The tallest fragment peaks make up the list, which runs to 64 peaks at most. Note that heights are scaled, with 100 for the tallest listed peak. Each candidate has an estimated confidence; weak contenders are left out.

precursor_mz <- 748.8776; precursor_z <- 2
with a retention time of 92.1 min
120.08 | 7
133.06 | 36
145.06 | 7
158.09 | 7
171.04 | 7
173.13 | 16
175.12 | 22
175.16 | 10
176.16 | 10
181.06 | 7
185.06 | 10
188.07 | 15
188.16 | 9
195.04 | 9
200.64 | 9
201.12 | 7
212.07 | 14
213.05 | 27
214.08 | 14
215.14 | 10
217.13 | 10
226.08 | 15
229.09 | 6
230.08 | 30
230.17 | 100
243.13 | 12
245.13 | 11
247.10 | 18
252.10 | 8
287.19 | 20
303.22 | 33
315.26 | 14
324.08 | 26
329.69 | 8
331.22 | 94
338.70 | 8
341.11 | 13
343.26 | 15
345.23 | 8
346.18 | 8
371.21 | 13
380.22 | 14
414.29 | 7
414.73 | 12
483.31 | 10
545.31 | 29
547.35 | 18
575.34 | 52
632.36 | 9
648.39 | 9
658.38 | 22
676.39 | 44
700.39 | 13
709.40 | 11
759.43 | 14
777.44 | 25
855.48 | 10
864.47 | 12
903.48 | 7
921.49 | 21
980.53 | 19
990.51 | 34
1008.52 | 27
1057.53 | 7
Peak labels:
y1	133.06
y2	247.10
b1	331.22
b3	575.34
b4	676.39
b5	777.44
b6	864.47
b7	921.49
b8	1008.52
y2-H2O	229.09
y2-NH3	230.08
b4-H2O	658.38
b5-H2O	759.43
b7-H2O	903.48
b8-H2O	990.51
a1	303.22
a3	547.35
a4	648.39
a8	980.53
int SG	145.06
int SL-CO	173.13
int SL	201.12
int LE-CO	215.14
int PF-CO	217.13
int LE	243.13
int PF	245.13
int PFT	346.18
imm(F)	120.08
cleaved tag	230.17
Peptide matches:
1. [TMT6plex]-TPFTTSGSLENN: 99%
Formula: C61[13C]4H102N15[15N]O24 | Precursor mass error: +3.3 ppm | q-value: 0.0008 | Organism: Mus musculus | Observed mass: 1495.741 Da | Residues whose order the peaks leave open: P2-F3, L9-E10

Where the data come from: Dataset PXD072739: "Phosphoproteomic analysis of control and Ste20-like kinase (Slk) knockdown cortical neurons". Sample source (organism): Mus musculus. Recorded for this sample: material: cultured cortical neurons; time: 14-15 days in vitro; medium: Basal Medium Eagle with B-27, FBS, glucose, L-glutamine; extract: phosphopeptide enrichment; mixed conditions: control vector (channels 126-128C) and Slk knockdown shRNA (channels 129N-131). Digestion: trypsin. Recorded with HCD fragmentation (instrument: Q Exactive).